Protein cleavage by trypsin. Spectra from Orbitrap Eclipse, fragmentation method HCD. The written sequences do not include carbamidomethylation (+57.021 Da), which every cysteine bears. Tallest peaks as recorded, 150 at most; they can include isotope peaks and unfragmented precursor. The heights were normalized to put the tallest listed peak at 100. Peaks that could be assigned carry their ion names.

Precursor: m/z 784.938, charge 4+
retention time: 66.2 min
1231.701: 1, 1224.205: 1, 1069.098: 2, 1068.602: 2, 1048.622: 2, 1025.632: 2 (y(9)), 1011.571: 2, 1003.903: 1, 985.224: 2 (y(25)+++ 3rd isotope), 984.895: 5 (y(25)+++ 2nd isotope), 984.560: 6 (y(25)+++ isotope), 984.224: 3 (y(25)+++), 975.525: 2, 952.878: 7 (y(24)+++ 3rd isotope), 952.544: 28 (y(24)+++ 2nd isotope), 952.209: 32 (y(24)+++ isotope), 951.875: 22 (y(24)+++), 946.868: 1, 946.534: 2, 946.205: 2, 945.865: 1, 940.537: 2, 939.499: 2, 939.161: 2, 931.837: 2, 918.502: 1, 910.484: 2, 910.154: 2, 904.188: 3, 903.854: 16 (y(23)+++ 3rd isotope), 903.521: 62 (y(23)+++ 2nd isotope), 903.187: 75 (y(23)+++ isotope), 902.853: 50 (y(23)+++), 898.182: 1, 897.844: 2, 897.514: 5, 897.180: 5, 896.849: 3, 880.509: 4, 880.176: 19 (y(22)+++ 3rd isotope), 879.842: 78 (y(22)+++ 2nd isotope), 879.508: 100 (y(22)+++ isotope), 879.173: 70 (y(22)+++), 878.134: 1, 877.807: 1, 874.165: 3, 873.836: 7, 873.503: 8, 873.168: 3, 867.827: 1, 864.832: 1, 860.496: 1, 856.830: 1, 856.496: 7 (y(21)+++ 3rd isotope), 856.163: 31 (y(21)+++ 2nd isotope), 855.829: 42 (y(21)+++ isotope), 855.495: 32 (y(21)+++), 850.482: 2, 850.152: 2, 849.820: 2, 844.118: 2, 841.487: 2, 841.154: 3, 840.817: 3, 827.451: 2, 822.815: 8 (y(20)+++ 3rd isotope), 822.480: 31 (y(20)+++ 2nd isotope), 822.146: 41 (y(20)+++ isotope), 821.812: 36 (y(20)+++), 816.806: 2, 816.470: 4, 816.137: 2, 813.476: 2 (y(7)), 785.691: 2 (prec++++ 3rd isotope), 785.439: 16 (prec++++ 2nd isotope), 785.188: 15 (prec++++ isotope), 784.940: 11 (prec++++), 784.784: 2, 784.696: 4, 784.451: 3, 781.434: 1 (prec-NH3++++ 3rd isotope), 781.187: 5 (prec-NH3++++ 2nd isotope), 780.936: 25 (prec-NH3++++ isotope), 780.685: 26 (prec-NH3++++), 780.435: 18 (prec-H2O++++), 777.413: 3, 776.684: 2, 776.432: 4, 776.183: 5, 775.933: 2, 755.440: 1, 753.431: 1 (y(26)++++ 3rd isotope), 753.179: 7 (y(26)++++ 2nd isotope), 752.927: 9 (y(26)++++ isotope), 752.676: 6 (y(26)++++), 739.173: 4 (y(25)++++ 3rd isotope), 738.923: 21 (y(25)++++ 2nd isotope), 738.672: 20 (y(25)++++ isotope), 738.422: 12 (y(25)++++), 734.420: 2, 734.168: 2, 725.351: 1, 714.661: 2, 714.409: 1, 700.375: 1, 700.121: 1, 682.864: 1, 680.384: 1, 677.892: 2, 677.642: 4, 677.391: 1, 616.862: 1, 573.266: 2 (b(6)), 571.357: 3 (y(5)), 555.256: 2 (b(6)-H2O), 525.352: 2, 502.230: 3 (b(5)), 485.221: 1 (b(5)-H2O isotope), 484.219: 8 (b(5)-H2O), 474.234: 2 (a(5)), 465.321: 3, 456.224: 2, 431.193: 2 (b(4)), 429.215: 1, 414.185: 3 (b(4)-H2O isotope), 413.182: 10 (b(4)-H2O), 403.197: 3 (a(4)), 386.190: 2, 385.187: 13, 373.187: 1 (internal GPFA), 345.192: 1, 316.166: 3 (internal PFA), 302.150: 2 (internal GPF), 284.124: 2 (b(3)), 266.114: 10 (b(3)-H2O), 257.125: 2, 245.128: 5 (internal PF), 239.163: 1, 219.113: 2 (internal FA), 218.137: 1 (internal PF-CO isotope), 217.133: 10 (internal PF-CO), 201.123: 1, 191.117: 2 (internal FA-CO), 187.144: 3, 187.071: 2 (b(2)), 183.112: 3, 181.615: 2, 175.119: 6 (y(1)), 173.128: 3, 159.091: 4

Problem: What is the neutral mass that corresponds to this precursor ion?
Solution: Take the m/z, subtract 1.00728, multiply what remains by 4, and you get 3135.723 Da.

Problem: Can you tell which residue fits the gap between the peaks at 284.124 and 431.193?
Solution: Observed difference: 147.069. Matching residue: phenylalanine (F). Residue mass: 147.068.

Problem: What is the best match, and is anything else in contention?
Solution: {"EGPFAATPSKYIRFIYNRVILESPIVR": "near certain"}